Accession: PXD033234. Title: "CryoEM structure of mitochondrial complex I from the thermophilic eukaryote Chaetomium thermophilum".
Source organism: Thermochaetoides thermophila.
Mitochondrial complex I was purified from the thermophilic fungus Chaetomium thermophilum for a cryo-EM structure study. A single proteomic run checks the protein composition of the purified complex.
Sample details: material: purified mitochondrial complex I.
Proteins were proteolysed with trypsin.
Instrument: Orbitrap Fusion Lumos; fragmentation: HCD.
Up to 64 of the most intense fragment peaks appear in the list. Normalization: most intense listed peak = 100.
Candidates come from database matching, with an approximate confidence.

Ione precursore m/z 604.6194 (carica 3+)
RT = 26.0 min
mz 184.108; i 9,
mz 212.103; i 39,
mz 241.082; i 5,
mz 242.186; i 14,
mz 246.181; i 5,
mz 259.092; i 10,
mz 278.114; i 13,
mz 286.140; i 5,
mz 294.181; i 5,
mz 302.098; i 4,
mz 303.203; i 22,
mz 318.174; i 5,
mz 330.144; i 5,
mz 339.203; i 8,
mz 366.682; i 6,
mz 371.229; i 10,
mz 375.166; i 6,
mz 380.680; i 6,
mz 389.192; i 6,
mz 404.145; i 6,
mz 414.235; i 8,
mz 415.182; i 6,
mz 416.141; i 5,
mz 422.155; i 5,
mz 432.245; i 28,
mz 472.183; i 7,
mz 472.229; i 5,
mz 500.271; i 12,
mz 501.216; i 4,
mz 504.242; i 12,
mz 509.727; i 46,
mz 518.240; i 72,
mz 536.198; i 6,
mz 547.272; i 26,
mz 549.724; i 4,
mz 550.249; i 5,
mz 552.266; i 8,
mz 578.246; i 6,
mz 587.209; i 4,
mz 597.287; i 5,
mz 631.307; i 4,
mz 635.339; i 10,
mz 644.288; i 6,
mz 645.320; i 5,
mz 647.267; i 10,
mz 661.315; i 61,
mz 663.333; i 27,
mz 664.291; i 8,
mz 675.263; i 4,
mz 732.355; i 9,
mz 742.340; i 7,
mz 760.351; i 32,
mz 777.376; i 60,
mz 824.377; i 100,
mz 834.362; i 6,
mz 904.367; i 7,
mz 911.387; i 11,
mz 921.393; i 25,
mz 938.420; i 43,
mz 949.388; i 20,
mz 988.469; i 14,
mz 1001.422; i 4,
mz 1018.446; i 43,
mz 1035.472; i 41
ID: LKEEYNPNYNDEGVK - 0.99
Precursor mass error: -0.5 ppm | Matched intensity: 82% | Bonds covered: 12 of 14 | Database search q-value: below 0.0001 | Protein: Glucosidase 2 subunit beta (CTHT_0046400, G0S9M2)
Ion assignments: 246.181 (y2), 303.203 (y3), 432.245 (y4), 547.272 (y5), 661.315 (y6), 824.377 (y7), 938.420 (y8), 1035.472 (y9), 518.240 (y9²⁺), 242.186 (b2), 371.229 (b3), 500.271 (b4), 663.333 (b5), 777.376 (b6), 389.192 (b6²⁺), 988.469 (b8), 414.235 (y4-H2O), 644.288 (y6-NH3), 921.393 (y8-NH3), 1018.446 (y9-NH3), 509.727 (y9-NH3²⁺), 645.320 (b5-H2O), 760.351 (b6-NH3), 380.680 (b6-NH3²⁺), 635.339 (a5), 184.108 (int NP-CO), 212.103 (int NP), 241.082 (int EE-H2O), 259.092 (int EE), 278.114 (int YN), 286.140 (int EGV), 302.098 (int DEG), 375.166 (int YNP), 404.145 (int EEY-H2O), 416.141 (int NDEG), 422.155 (int EEY), 536.198 (int EEYN), 550.249 (int KEEY)